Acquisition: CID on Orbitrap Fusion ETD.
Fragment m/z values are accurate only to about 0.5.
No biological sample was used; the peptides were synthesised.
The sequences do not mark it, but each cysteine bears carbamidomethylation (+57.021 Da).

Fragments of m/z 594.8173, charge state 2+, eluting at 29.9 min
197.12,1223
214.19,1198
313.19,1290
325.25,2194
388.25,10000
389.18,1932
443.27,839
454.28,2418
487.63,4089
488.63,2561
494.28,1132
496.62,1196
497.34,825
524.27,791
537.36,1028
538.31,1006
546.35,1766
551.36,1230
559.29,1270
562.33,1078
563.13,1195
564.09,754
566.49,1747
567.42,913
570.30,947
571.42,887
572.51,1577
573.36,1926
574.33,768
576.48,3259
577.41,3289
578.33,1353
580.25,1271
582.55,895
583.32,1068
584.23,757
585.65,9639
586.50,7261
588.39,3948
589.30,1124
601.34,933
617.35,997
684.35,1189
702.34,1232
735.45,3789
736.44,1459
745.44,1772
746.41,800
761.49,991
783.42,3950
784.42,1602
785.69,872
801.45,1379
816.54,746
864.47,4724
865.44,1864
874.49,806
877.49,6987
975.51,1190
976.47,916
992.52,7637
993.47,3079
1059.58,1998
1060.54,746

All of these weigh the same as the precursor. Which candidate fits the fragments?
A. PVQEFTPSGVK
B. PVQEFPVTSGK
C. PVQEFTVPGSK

C

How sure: confident
Matched peaks:
388.25 → y4
588.39 → y6
735.45 → y7
864.47 → y8
992.52 → y9
546.35 → y10++
197.12 → b2
325.25 → b3
454.28 → b4
601.34 → b5
702.34 → b6
801.45 → b7
975.51 → y9-NH3
583.32 → b5-H2O
684.35 → b6-H2O
783.42 → b7-H2O
573.36 → a5
585.65 → precursor-H2O++
389.18 → y4 M+1
589.30 → y6 M+1
736.44 → y7 M+1
865.44 → y8 M+1
976.47 → y9-NH3 M+1
993.47 → y9 M+1